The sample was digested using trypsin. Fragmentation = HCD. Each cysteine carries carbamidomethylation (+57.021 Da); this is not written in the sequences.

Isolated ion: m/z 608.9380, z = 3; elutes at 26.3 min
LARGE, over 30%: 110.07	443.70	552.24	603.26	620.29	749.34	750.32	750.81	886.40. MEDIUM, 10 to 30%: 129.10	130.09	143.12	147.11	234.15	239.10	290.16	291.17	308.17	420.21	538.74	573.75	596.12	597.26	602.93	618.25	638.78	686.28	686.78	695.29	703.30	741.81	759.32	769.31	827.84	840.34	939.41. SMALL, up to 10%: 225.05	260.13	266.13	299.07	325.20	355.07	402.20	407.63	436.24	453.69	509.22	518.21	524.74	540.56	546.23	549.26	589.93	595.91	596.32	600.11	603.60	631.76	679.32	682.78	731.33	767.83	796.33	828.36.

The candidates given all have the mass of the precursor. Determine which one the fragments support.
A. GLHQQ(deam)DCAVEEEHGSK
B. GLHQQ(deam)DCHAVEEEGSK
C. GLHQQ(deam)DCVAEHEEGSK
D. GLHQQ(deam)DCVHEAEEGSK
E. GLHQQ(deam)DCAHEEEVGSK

Answer: D
b and y ion matches: 11 for A, 14 for B, 17 for C, 21 for D and 11 for E.

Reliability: very strong
Annotation: 110.07: imm. H, 129.10: y1-H2O, 130.09: y1-NH3, 143.12: a2, 147.11: y1, 234.15: y2, 266.13: y5-H2O^2+, 290.16: b3-H2O, 291.17: y3, 308.17: b3, 402.20: y4-H2O, 420.21: y4, 436.24: b4, 443.70: y8^2+, 538.74: b9^2+, 549.26: y5, 552.24: y14^3+, 589.93: y15^3+, 602.93: parent-H2O^3+, 603.26: b10^2+, 620.29: y6, 638.78: b11^2+, 686.28: y12-H2O^2+, 686.78: y12-NH3^2+, 695.29: y12^2+, 703.30: b12^2+, 731.33: y7-H2O, 749.34: y7, 750.32: y13-H2O^2+, 750.81: y13-NH3^2+, 759.32: y13^2+, 767.83: b13^2+, 796.33: b14^2+, 827.84: y14^2+, 840.34: b7, 886.40: y8, 939.41: b8